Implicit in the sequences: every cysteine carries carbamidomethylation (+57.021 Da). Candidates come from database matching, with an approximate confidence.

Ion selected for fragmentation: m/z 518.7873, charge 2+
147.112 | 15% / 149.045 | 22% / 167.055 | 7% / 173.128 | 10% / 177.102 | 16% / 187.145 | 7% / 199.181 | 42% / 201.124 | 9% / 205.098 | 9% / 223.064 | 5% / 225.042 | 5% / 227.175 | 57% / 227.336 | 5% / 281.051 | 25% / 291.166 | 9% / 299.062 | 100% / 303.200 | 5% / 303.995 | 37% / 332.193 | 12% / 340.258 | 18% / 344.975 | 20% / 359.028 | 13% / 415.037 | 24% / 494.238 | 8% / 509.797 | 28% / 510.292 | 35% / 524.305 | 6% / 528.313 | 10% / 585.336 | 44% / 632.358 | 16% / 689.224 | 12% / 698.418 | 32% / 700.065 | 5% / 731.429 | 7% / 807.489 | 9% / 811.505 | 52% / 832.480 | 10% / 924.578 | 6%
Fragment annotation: y1 = 147.112, a2 = 177.102, b2 = 205.098, y3 = 291.166, y6 = 632.358, y7 = 731.429, y8 = 832.480
Match: GFTVDLLSGK [highly likely]
Formula: C47H77N11O15 | Monoisotopic mass: 1035.5601 Da | Share of listed intensity explained: 11% | Bonds covered: 5 of 9 | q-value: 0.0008 | Source protein: Galectin (LGALS8, A0A3Q1M2G9)
Likely also present: ILLLGPVGAGK, 2+, precursor 519.34. Ions: b2 = 227.175, y4 = 332.193, b3 = 340.258, y6 = 528.313, y7 = 585.336, y8 = 698.418, y9 = 811.505

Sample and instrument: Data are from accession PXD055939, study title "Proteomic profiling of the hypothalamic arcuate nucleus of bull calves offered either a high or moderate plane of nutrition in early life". The specimen is from Bos taurus. Conditions of this sample: material: hypothalamic arcuate nucleus. Digested with trypsin. Spectra were acquired by HCD fragmentation; the instrument was Q Exactive HF.